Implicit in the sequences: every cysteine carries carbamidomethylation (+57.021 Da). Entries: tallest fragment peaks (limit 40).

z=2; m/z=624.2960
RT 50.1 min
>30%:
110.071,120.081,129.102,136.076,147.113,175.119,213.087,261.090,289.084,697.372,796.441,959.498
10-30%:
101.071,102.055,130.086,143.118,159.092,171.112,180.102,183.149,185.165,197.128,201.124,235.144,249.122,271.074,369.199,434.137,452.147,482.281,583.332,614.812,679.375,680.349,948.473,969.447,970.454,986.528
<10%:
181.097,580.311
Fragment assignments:
a2	261.090
b2	289.084
y6	697.372
Imm-Y	136.076
y7	796.441
y1	175.119
y8	959.498
Imm-H	110.071
y3	369.199
b3	452.147
y5	583.332
b2-18	271.074
y6-17	680.349
y4	482.281
int(IG)	171.112
int(IG-28)	143.118
b3-18	434.137
Suggested sequence: (+26)-DM(ox)YVNTIGHR
Match probability: 80%
Alternative assignments: none

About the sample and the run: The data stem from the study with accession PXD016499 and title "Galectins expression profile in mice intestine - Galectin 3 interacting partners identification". Taxon: Mus musculus. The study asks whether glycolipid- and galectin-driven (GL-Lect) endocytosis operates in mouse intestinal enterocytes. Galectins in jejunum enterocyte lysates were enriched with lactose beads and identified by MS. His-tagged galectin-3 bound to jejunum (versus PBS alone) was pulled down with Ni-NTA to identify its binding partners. Enzyme: trypsin. Fragmentation used: HCD.